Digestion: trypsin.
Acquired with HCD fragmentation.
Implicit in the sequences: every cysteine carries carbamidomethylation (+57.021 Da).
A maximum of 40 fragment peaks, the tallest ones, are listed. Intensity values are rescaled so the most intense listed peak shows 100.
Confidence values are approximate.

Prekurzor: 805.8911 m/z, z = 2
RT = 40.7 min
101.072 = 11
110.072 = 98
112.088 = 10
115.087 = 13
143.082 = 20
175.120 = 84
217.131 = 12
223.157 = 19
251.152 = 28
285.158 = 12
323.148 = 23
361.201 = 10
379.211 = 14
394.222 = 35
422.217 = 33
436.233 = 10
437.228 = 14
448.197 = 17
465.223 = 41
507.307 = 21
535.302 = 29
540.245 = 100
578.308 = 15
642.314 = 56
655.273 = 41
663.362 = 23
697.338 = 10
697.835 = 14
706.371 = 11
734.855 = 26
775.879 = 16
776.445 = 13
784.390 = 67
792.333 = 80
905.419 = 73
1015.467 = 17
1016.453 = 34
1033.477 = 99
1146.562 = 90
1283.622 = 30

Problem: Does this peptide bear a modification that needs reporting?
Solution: Yes, list carbamylation on the N-terminus.

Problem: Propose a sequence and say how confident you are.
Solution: (+43.01)-VGQHLQLHDSYDR (confidence 0.99)

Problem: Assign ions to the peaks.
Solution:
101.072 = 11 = Q immonium
110.072 = 98 = H immonium
112.088 = 10 = R-NH3 immonium
115.087 = 13 = a1
143.082 = 20 = b1
175.120 = 84 = y1
217.131 = 12 = ?
223.157 = 19 = int(HL-CO)
251.152 = 28 = int(HL)
285.158 = 12 = ?
323.148 = 23 = int(GQH)
361.201 = 10 = ?
379.211 = 14 = int(QHL)
394.222 = 35 = ?
422.217 = 33 = ?
436.233 = 10 = int(GQHL)
437.228 = 14 = a4
448.197 = 17 = b4-NH3
465.223 = 41 = b4
507.307 = 21 = ?
535.302 = 29 = ?
540.245 = 100 = y4
578.308 = 15 = b5
642.314 = 56 = y10++
655.273 = 41 = y5
663.362 = 23 = ?
697.338 = 10 = y11-H2O++
697.835 = 14 = y11-NH3++
706.371 = 11 = b6
734.855 = 26 = y12++
775.879 = 16 = ?
776.445 = 13 = ?
784.390 = 67 = ?
792.333 = 80 = y6
905.419 = 73 = y7
1015.467 = 17 = y8-H2O
1016.453 = 34 = y8-NH3
1033.477 = 99 = y8
1146.562 = 90 = y9
1283.622 = 30 = y10

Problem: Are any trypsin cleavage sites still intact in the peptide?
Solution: None.

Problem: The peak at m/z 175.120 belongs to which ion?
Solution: Assignment for m/z 175.120: y1, i.e. the last residue (R), charge 1+.

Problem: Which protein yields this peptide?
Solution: Myosin-binding protein C, cardiac-type (MYBPC3, Q14896), residues 203 to 215.

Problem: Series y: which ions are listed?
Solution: y1, y4, y5, y6, y7, y8, y9, y10 and y12.